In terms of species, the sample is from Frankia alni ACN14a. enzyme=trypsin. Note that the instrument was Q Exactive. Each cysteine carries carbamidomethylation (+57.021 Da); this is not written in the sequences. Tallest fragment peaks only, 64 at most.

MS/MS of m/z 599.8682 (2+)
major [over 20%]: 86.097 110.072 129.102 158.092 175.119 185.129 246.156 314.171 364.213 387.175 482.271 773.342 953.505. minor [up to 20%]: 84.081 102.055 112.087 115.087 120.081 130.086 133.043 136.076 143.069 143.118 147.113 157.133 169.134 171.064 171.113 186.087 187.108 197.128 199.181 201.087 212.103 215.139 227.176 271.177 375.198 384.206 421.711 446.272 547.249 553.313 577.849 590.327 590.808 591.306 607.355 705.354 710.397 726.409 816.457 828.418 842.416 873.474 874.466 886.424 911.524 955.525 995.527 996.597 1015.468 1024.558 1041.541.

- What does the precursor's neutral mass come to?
  Multiplying (m/z − 1.00728) by 2 gives a neutral mass of 1197.722 Da.

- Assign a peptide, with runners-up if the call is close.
  ILREQITGLR 99%

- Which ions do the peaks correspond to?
  86.097	imm. L/I
102.055	imm. E
112.087	imm. R-NH3
158.092	y1-NH3
175.119	y1
199.181	a2
227.176	b2
271.177	y2-NH3
446.272	y4
816.457	y7
911.524	b8
955.525	y8-NH3

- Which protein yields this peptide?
  ABC Phosphate-transporting ATPase (FRAAL0788, Q0RSK5), residues 196 to 205.